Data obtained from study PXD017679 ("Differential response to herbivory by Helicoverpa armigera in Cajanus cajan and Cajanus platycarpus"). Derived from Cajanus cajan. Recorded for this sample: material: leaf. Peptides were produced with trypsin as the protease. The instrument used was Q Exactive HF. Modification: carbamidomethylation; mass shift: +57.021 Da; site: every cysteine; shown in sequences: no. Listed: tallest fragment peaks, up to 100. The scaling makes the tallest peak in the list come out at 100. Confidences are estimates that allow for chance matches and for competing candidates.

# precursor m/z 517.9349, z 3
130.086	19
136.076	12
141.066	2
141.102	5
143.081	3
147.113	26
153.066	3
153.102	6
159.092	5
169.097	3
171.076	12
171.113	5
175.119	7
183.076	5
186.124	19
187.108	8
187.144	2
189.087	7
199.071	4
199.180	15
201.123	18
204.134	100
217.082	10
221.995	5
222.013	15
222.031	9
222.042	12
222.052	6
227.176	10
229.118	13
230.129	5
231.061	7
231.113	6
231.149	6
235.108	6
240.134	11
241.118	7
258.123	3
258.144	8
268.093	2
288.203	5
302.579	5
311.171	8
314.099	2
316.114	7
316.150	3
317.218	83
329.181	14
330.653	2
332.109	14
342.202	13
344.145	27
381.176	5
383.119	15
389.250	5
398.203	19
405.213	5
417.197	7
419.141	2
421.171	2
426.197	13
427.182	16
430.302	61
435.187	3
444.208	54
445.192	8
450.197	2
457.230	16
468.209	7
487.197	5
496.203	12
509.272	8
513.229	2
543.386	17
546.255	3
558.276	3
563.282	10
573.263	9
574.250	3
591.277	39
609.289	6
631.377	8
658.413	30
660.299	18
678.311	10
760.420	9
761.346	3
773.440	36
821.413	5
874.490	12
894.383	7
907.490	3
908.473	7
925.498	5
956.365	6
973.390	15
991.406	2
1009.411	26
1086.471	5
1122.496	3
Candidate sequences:
1. KEADFSTDDIILGK, 99%
Elemental formula: C68H110N16O25 | Theoretical neutral mass: 1550.7828 Da | Precursor error: +0.0 ppm | Cleavages seen: 12 of 13 | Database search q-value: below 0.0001 | Neutral mass: 1550.783 Da | Residues the ladder does not order: K1-E2
Fragment annotation: y1-NH3 (130.086); y1 (147.113); ST-H2O internal (171.076); LG internal (171.113); y2-H2O (186.124); y2-NH3 (187.108); ST internal (189.087); TD-H2O internal (199.071); II-CO internal (199.180); DI-CO internal (201.123); y2 (204.134); TD internal (217.082); II internal (227.176); DI internal (229.118); DD internal (231.061); FS internal (235.108); b2-H2O (240.134); b2-NH3 (241.118); b2 (258.144); b3-H2O (311.171); TDD-H2O internal (314.099); EAD internal (316.114); y3 (317.218); b3 (329.181); b6-H2O(2+) (330.653); TDD internal (332.109); DII internal (342.202); DDI internal (344.145); b7-H2O(2+) (381.176); STDD internal (419.141); ADFS internal (421.171); b4-H2O (426.197); b4-NH3 (427.182); y4 (430.302); b4 (444.208); TDDI internal (445.192); DDII internal (457.230); b9-H2O(2+) (496.203); y5 (543.386); a5 (563.282); b5-H2O (573.263); b5-NH3 (574.250); b5 (591.277); b11-H2O(2+) (609.289); y6 (658.413); b6-H2O (660.299); b6 (678.311); b7-H2O (761.346); y7 (773.440); y8 (874.490); b8 (894.383); b9-H2O (991.406); b9 (1009.411); b10 (1122.496)